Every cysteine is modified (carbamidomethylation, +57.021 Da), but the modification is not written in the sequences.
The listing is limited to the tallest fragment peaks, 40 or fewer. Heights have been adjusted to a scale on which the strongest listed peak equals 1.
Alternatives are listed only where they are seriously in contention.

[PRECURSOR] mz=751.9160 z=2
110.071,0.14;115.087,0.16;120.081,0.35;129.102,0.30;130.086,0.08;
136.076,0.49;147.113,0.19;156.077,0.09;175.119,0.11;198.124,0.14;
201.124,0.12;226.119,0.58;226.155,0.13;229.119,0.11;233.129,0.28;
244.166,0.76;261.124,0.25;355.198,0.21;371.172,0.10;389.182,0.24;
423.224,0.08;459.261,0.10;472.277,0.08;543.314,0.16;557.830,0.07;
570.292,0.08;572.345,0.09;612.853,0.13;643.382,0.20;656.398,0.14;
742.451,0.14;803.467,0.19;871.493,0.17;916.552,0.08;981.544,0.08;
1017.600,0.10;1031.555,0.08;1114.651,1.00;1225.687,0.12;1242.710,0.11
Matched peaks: imm F at 120.081; y1-H2O+ at 129.102; y1-NH3+ at 130.086; imm Y at 136.076; y1+ at 147.113; int. PQ-CO at 198.124; int. VE-CO at 201.124; int. PQ at 226.119; y2-H2O+ at 226.155; int. VE at 229.119; a2+ at 233.129; y2+ at 244.166; b2+ at 261.124; y3-H2O+ at 355.198; b3-H2O+ at 371.172; b3+ at 389.182; int. PTLF at 459.261; y4+ at 472.277; y5+ at 543.314; y10++ at 557.830; int. PTLFL at 572.345; y11-H2O++ at 612.853; int. PTLFLA at 643.382; y6+ at 656.398; y7+ at 803.467; y8+ at 916.552; y9+ at 1017.600; b9+ at 1031.555; y10+ at 1114.651; y11-NH3+ at 1225.687; y11+ at 1242.710
Possible identities:
1. YPQPTLFLAVEPK (confidence 0.99)
Formula: C73H111N15O19; Theoretical neutral mass: 1501.8181 Da; Precursor error: -0.4 ppm; Explained intensity: 87%; Bonds covered: 10 of 12; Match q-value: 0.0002; Order not shown by the fragments: Y1-P2, V10-E11

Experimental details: Proteolysis: trypsin. These are HCD spectra acquired on Orbitrap Exploris 480.